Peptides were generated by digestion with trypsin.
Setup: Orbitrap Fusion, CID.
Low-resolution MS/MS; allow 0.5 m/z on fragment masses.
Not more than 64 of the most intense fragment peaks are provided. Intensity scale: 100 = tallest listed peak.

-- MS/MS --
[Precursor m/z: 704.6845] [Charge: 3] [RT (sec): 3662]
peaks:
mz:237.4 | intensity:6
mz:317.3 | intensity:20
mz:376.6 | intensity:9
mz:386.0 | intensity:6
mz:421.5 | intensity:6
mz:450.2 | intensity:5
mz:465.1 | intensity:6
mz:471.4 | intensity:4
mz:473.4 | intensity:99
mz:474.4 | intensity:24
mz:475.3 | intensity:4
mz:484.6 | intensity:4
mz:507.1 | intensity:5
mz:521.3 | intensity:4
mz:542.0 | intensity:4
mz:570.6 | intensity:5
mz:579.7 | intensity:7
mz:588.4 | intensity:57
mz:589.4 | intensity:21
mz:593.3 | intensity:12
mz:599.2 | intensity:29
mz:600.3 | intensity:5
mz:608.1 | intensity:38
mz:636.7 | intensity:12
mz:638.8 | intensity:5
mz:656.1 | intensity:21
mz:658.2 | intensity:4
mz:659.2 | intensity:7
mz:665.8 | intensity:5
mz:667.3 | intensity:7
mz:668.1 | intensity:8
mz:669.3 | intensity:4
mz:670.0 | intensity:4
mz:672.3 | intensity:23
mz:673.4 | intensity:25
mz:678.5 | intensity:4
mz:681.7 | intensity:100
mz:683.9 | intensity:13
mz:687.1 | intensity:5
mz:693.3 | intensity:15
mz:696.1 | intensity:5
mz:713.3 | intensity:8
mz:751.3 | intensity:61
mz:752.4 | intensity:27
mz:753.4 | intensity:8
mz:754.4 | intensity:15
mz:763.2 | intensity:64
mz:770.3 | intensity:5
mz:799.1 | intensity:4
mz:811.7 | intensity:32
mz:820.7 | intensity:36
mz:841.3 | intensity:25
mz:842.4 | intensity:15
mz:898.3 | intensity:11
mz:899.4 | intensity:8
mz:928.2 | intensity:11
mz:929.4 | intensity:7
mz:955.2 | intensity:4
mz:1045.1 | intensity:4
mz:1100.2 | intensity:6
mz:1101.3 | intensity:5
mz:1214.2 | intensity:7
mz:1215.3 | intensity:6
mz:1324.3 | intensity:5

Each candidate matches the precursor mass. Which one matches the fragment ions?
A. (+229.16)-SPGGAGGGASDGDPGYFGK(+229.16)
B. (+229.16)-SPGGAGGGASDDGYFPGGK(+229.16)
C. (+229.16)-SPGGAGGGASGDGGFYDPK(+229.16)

(C)

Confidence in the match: 0.99
Fragment ions:
473.4,y2
588.4,y3
751.3,y4
955.2,y6
636.7,y10++
599.2,b5
656.1,b6
713.3,b7
770.3,b8
841.3,b9
928.2,b10
1100.2,b12
1214.2,b14
608.1,b14++
681.7,b15++
763.2,b16++
820.7,b17++
898.3,y5 or y18++
474.4,y2 iso1
589.4,y3 iso1
600.3,b5 iso1
752.4,y4 iso1
842.4,b9 iso1
1101.3,b12 iso1
1215.3,b14 iso1